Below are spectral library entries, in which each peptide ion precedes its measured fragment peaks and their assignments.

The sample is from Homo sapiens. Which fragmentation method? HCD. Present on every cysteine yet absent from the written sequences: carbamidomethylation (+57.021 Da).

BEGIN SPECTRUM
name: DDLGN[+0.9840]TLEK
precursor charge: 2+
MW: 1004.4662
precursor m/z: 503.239
#Ion m/z	int	assignment
102.0553	16	imm E
110.0715	19
114.0552	5
120.0811	6
127.0867	10
129.1023	31	y1-18
130.0862	20	y1-17
133.1272	7
138.0550	65
141.0658	7
143.0452	6
147.1128	32	y1
155.0815	26
159.0767	9
167.0451	5
173.0557	6
173.0920	6
175.1189	21
185.0557	84
187.1441	13
197.1286	7
201.1233	18
202.0532	15
203.0662	53	a2
215.1391	18
217.0814	9
219.0797	17
226.1185	6
231.0609	53	b2
235.1189	6
240.1342	13
243.1338	11
244.1656	14
248.1909	10
256.0924	13	int(GN[+0.9840]T-18)
258.1092	7
258.1447	39	y2-18
274.1030	34	int(GN[+0.9840]T)
276.1552	39	y2
280.1288	5
286.1397	5	int(DLG)
298.1394	6
304.1613	5
312.1547	7
325.6553	11
341.1821	10
359.1917	8
369.1766	19
387.1867	19	int(LGN[+0.9840]T)
389.2391	19	y3
417.2444	9
420.1872	6
471.2564	5
472.2761	6	y4-18
490.2865	33	y4
498.2188	5
516.2289	7
601.3671	30
605.3134	13	y5
644.3248	8	y6-18
662.3356	100	y6
716.3942	17
775.4199	30	y7
787.4306	41
END SPECTRUM
Conf.: 99%

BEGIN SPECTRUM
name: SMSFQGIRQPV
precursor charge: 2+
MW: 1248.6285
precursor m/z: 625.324
#Ion m/z	int	assignment
101.0716	13	imm Q
110.0717	25
118.0866	16	y1
120.0812	64	imm F
129.0663	9
129.1026	14
136.0759	26
143.0818	52
147.1132	13
175.1194	15
177.1027	7
185.1292	6
187.1084	7
189.1238	9
191.0853	54	a2
201.1241	8
207.1134	23	int(SF-28)
210.0305	16
213.0876	14
215.1395	54	y2
219.0802	37	b2
230.1140	74
233.1651	16
235.1084	15	int(SF)
244.0758	8
272.0707	24
272.1725	11
276.1350	7	int(FQ)
286.1402	6
288.1019	24	b3-18
306.1123	20	b3
322.1887	8
325.1871	8	y3-18
351.1670	9
357.1599	6
385.1548	19
432.7112	6
433.2111	8
435.1709	6	b4-18
442.1749	17
455.2741	6	int(QGIR)
499.2992	38	y4
516.2692	8
527.2945	56
603.3005	8
612.3824	13	y5
652.3794	7	y6-17
660.3221	55
669.4047	100	y6
779.4524	7
780.4383	24	y7-17
797.4635	61	y7
807.3887	15
816.4579	6
817.4326	10
864.4119	38
877.3681	7
907.4463	20	b8
944.5335	32	y8
977.4954	6
1007.5127	22	a9
1014.5414	8	y9-17
1031.5643	85	y9
1035.5062	24	b9
END SPECTRUM
Conf.: 99%